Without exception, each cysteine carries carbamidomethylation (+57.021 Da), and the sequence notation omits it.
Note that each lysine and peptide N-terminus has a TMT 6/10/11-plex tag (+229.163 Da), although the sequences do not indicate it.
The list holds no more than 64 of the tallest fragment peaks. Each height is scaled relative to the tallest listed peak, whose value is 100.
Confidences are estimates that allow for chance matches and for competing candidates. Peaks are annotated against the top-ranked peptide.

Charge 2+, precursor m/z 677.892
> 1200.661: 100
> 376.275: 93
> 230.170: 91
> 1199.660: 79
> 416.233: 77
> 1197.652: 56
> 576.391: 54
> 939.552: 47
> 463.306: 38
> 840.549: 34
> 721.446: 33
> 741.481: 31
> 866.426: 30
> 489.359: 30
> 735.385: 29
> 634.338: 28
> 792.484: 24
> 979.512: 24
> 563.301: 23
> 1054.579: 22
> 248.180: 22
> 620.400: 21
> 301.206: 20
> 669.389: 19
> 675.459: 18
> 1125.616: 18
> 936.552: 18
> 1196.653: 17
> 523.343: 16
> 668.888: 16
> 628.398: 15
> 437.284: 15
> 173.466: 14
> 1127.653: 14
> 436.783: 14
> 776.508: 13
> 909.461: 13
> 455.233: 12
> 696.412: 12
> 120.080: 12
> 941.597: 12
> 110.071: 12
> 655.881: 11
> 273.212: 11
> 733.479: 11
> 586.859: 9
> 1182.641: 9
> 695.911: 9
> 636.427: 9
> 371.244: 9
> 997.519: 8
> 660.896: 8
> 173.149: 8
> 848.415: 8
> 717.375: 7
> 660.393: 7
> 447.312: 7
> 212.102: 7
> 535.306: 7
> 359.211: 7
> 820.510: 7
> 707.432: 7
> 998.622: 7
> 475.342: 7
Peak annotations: 120.08: Imm-F | 230.17: intact tag | 273.21: a1 | 301.21: b1 | 376.28: y1 | 416.23: b2 | 489.36: y2 | 535.31: a3 | 563.30: b3 | 620.40: y3 | 634.34: b4 | 668.89: precursor-H2O++ | 669.39: precursor-H2O++ isotope | 717.38: b5-H2O | 721.45: y4 | 735.39: b5 | 792.48: y5 | 848.42: b6-H2O | 866.43: b6 | 939.55: y6 | 979.51: b7 | 1054.58: y7
Plausible peptides: {"ADFATMLK": "near certain, 99%"}
Mods: only the fixed ones
Calculated mass: 1353.7732 Da
Protein match: Uncharacterized protein (CTHT_0059960, G0SEW7)
Location: 221-228
Measured neutral mass: 1353.769 Da

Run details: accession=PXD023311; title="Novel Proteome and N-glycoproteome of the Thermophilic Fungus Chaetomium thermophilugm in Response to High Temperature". The sample originates from Thermochaetoides thermophila. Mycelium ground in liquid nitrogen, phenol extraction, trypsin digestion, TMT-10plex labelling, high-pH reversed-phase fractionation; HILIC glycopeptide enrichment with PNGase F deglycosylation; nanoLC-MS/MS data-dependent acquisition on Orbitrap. Digestion: trypsin. Fragmentation: HCD; instrument: Q Exactive Plus.